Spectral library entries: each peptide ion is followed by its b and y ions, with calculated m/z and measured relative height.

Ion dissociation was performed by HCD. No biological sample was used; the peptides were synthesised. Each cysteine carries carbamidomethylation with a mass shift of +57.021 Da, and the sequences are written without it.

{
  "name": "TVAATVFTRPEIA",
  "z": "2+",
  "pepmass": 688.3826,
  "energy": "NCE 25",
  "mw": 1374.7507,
  "mzs": [1175.642,1173.626,1104.605,1033.568,947.531,932.520,833.452,690.382,686.383,643.859,588.325,587.317,585.336,543.314,517.287,474.269,444.245,429.234,343.198,272.160,203.139,201.123],
  "intensities": [50,4,23,45,23,39,100,2,32,4,3,3,21,10,2,2,15,30,29,57,6,78],
  "annotation": ["y11","b11","y10","y9","b9","y8","y7","b7","y6","b12²⁺","y11²⁺","b11²⁺","y5","b6","y9²⁺","b9²⁺","b5","y4","b4","b3","y2","b2"]
}

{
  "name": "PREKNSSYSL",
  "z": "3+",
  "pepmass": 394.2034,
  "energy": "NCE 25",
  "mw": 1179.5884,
  "mzs": [799.406,712.374,625.342,525.254,481.738,464.225,400.206,383.204,382.197,356.690,313.174,254.161,219.134,132.102],
  "intensities": [9,12,6,100,58,16,20,5,8,8,2,6,39,91],
  "annotation": ["b7","b6","b5","b9²⁺","b8²⁺","y8²⁺","b7²⁺","b3","y3","b6²⁺","b5²⁺","b2","y2","y1"]
}

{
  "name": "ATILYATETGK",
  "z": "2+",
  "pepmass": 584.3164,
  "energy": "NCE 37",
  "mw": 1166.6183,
  "mzs": [995.541,882.457,769.373,606.309,535.272,434.225,399.260,305.182,286.176,204.134,173.092,147.113],
  "intensities": [9,53,100,72,55,27,5,92,23,31,40,13],
  "annotation": ["y9","y8","y7","y6","y5","y4","b4","y3","b3","y2","b2","y1"]
}

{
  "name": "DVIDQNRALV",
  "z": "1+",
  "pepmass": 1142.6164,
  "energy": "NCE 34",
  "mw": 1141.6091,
  "mzs": [1027.589,1025.537,928.521,912.453,841.416,815.437,700.410,685.315,572.352,571.272,458.309,443.214,328.187,215.103],
  "intensities": [45,8,6,5,18,4,100,2,5,4,6,5,7,8],
  "annotation": ["y9","b9","y8","b8","b7","y7","y6","b6","y5","b5","y4","b4","b3","b2"]
}